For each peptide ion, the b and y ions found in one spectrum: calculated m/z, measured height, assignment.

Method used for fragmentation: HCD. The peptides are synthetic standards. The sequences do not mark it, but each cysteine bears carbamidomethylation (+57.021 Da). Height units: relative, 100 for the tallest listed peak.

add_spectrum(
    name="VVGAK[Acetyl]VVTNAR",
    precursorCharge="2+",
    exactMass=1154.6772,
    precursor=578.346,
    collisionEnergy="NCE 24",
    m_z=[175.119,199.144,246.156,256.166,327.203,360.199,415.248,450.767,461.247,479.277,497.308,528.812,560.315,596.377,659.383,695.445,796.493,829.489,900.526,957.548,1056.616],
    i=[3,36,5,13,11,9,19,6,32,49,30,33,57,19,67,8,2,36,9,100,2],
    assignment=["y1","b2","y2","b3","b4","y3","y7++","y8++","y4","y9++","b5","y10++","y5","b6","y6","b7","b8","y7","y8","y9","y10"]
)

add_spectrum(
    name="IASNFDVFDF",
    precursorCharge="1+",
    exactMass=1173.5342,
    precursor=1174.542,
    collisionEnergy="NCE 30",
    m_z=[166.086,185.128,272.160,281.113,386.203,428.182,527.250,533.272,648.299,747.367,894.436,1009.463],
    i=[6,64,26,20,38,16,6,62,100,31,5,4],
    assignment=["y1","b2","b3","y2","b4","y3","y4","b5","b6","b7","b8","b9"]
)

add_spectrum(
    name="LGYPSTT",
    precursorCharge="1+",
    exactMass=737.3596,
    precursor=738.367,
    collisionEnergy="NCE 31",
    m_z=[120.066,221.113,308.145,334.176,405.198,431.229,518.261,568.261,619.309],
    i=[2,19,7,7,100,5,3,16,3],
    assignment=["y1","y2","y3","b3","y4","b4","b5","y5","b6"]
)

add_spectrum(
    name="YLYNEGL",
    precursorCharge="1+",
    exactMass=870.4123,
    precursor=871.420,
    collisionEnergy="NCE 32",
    m_z=[132.102,189.123,277.155,318.166,432.209,440.218,554.261,595.272,683.304],
    i=[10,7,100,9,13,16,6,6,15],
    assignment=["y1","y2","b2","y3","y4","b3","b4","y5","b5"]
)

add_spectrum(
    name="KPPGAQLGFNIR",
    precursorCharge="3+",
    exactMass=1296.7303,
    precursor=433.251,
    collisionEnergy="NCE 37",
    m_z=[175.119,226.155,275.161,288.203,290.166,380.229,402.246,451.266,549.314,579.325,606.336,719.420,749.430],
    i=[24,11,1,9,2,16,33,13,30,30,100,27,2],
    assignment=["y1","b2","y4++","y2","b6++","b4","y3","b5","y4","b6","y5","y6","b8"]
)

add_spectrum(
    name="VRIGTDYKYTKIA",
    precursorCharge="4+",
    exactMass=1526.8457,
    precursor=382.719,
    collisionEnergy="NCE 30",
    m_z=[203.139,256.177,264.169,331.234,362.224,369.261,426.282,432.282,443.755,476.933,501.269,551.793,580.303,595.345,642.357,723.440],
    i=[34,100,7,23,18,13,52,18,34,8,18,7,13,38,15,13],
    assignment=["y2","b2","b5++","y3","y6++","b3","b4","y4","y7++","y12+++","y8++","y9++","y10++","y5","b6","y6"]
)

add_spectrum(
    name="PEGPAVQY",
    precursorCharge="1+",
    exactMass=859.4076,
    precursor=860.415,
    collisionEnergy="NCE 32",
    m_z=[227.103,284.124,310.140,409.208,452.214,551.282,577.298,634.320,679.341],
    i=[18,46,37,8,78,100,31,24,32],
    assignment=["b2","b3","y2","y3","b5","b6","y5","y6","b7"]
)